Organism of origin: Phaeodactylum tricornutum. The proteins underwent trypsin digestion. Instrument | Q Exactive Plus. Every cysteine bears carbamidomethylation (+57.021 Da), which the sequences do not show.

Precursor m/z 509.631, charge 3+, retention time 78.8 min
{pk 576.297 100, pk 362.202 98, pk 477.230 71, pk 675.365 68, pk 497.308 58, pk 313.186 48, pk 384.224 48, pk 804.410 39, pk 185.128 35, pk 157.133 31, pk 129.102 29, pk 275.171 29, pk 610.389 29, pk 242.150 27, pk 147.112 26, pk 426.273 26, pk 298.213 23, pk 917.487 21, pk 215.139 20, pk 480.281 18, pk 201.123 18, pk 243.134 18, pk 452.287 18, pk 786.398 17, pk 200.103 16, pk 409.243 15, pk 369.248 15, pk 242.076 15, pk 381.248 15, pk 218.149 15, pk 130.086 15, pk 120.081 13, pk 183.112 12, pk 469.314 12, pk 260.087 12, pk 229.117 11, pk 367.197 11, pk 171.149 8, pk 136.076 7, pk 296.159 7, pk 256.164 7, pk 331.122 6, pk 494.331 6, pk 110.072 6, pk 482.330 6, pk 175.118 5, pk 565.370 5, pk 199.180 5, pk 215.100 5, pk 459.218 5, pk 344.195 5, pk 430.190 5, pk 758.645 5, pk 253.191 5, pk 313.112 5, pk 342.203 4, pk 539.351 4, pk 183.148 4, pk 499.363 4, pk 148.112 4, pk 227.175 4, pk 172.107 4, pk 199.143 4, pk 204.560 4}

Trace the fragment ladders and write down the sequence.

Neutral mass 1525.871 Da (precursor m/z 509.631, 3+).

We read the y series from the C-terminus, starting from water plus a proton (19.018):
y1 147.112: +128.094 = K
y2 218.149: +71.037 = A
y3 275.171: +57.022 = G
y4 362.202: +87.031 = S
y5 477.230: +115.028 = D
y6 576.297: +99.067 = V
y7 675.365: +99.068 = V
y8 804.410: +129.045 = E
y9 917.487: +113.077 = L/I
Spacing between the final y ion and MH+: 609.39 = a gap that this step does not resolve

In the b series, reading runs from the N-terminus and begins at a proton (1.007):
b2 185.128: +184.121 = a gap that fits A + L/I (order open)
b3 298.213: +113.085 = L/I
b4 426.273: +128.060 = Q
b5 497.308: +71.035 = A
b6 610.389: +113.081 = L/I

Combined: {184.121}LQALLEVVDSGAK. These steps give only the mass of each gap. Any L could be I.

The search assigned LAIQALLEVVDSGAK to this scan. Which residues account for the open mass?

LA accounts for the 184.121 gap (calc. 184.121).
Total: 1525.872 Da calculated, 1525.871 Da from the precursor.

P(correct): 0.99
Peak assignments: 147.112 (y1) | 218.149 (y2) | 275.171 (y3) | 362.202 (y4) | 477.230 (y5) | 576.297 (y6) | 675.365 (y7) | 804.410 (y8) | 917.487 (y9) | 185.128 (b2) | 298.213 (b3) | 426.273 (b4) | 497.308 (b5) | 610.389 (b6) | 129.102 (y1-18) | 130.086 (y1-17) | 201.123 (y2-17) | 344.195 (y4-18) | 459.218 (y5-18) | 786.398 (y8-18) | 409.243 (b4-17) | 480.281 (b5-17) | 157.133 (a2) | 469.314 (a5) | 171.149 (internal-VV-28) | 172.107 (internal-QA-28) | 199.143 (internal-VV) | 199.180 (internal-LL-28) | 200.103 (internal-QA) | 215.100 (internal-VD) | 215.139 (internal-LE-28) | 227.175 (internal-LL) | 229.117 (internal-EV) | 242.076 (internal-DSG-18) | 242.150 (internal-IQ) | 243.134 (internal-LE) | 260.087 (internal-DSG) | 313.186 (internal-AIQ) | 331.122 (internal-DSGA) | 342.203 (internal-LEV) | 384.224 (internal-AIQA)